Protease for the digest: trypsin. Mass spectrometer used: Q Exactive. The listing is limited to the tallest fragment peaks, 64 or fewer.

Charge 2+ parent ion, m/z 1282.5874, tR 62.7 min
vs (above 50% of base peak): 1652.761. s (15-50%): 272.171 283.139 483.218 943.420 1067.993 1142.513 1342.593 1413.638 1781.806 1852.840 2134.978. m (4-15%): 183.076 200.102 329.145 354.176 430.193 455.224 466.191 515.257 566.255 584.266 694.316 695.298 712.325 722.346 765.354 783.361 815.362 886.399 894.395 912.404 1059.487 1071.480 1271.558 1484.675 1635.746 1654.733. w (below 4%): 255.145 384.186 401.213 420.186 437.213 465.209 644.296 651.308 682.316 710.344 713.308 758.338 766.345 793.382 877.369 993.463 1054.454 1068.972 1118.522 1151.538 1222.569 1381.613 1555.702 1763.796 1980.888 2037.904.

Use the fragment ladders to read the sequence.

Neutral mass 2563.160 Da (precursor m/z 1282.5874, 2+).

The y ladder begins at 19.018 (water plus a proton) and is read from the C-terminus:
y2 272.171: +253.153 = a gap (could be P + R, in either order)
y3 401.213: +129.042 = E
y4 515.257: +114.044 = N
y5 644.296: +129.039 = E
y6 758.338: +114.042 = N
y7 815.362: +57.024 = G
y8 886.399: +71.037 = A
y9 943.420: +57.021 = G
y10 1071.480: +128.060 = Q
y11 1142.513: +71.033 = A
y12 1271.558: +129.045 = E
y13 1342.593: +71.035 = A
y14 1413.638: +71.045 = A
y15 1484.675: +71.037 = A
y16 1555.702: +71.027 = A
y17 1652.761: +97.059 = P
y18 1781.806: +129.045 = E
y19 1852.840: +71.034 = A
y20 1980.888: +128.048 = Q
y21 2037.904: +57.016 = G
From the end of the y ladder to the whole peptide (MH+): 526.26 = a gap, not read here

The b ions, taken from the N-terminus, build up from a proton (1.007):
b2 200.102: +199.095 = a gap (could be A + Q, in either order)
b3 329.145: +129.043 = E
b4 430.193: +101.048 = T
b6 584.266: +154.073 = a gap (could be G + P, in either order)
b7 712.325: +128.059 = Q
b8 783.361: +71.036 = A
b9 912.404: +129.043 = E
b? 1151.538: +239.134 = a gap, not read here
b? 1222.569: +71.031 = A

The complement of y 2037.904 lies 97.08 from b 430.193: P

Result: (199.095 Da)ETPGQAEPAAAAEAQGAGNENE(253.153 Da), incomplete where a mass is shown.

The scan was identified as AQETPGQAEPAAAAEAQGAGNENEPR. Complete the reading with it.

199.095: AQ, 199.096 by calculation
253.153: PR, 253.154 by calculation
The peptide's calculated mass is 2563.154 Da.

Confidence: near certain
Peak labels:
- b(2)-NH3, 183.076
- b(2), 200.102
- y(2)-NH3, 255.145
- y(2), 272.171
- int PGQ, 283.139
- b(3), 329.145
- int PGQA, 354.176
- y(3)-NH3, 384.186
- y(3), 401.213
- b(4), 430.193
- int PGQAE, 483.218
- y(4), 515.257
- b(6)-H2O, 566.255
- b(6), 584.266
- y(5), 644.296
- b(7)-H2O, 694.316
- b(7)-NH3, 695.298
- b(7), 712.325
- y(6), 758.338
- b(8)-H2O, 765.354
- b(8), 783.361
- y(7), 815.362
- y(8), 886.399
- b(9)-H2O, 894.395
- b(9), 912.404
- y(9), 943.420
- y(10)-NH3, 1054.454
- y(22)-NH3(2+), 1059.487
- y(22)(2+), 1067.993
- y(10), 1071.480
- y(23)(2+), 1118.522
- y(11), 1142.513
- b(12), 1151.538
- b(13), 1222.569
- y(12), 1271.558
- y(13), 1342.593
- y(14), 1413.638
- y(15), 1484.675
- y(16), 1555.702
- y(17)-NH3, 1635.746
- y(17), 1652.761
- y(18)-H2O, 1763.796
- y(18), 1781.806
- y(19), 1852.840
- y(20), 1980.888
- y(21), 2037.904
- y(22), 2134.978